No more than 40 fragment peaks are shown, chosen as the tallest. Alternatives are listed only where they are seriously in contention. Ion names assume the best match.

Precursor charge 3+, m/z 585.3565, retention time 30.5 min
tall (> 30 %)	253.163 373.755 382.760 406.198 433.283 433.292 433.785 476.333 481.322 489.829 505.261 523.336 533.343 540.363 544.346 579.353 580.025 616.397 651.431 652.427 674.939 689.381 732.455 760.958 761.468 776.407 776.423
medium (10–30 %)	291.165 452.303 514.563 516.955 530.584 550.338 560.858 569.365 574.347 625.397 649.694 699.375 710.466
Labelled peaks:
y3: 291.165
y4: 406.198
y5: 505.261
y7: 689.381
y8: 776.407
b5: 523.336
b6: 651.431
b7^2+: 382.760
b8^2+: 433.283
b9^2+: 489.829
b10^2+: 533.343
b12^2+: 625.397
b13^2+: 674.939
b14^2+: 732.455
b15^2+: 760.958
b2-NH3: 253.163
b7-H2O^2+: 373.755
b9-NH3^2+: 481.322
b12-H2O^2+: 616.397
p-H2O^3+: 579.353
Likeliest peptide: LRPGVKLTLSALVDGKS - 0.99
Modifications: none
Intensity explained: 60%
Bonds covered: 10 of 16
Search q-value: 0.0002
Protein: Non-selective voltage-gated ion channel VDAC2 (Vdac2, Q60930)
Location: 263-279
Species: Mus musculus
Residues the ladder does not order: L1-V5, A11-L12, K16-S17

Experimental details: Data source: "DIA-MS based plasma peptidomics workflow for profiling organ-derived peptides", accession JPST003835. The biological source of the sample is Mus musculus. Conditions of this sample: material: pancreas; extract: endogenous peptide extract. Measurement was carried out with no protease digestion. Instrument = timsTOF HT.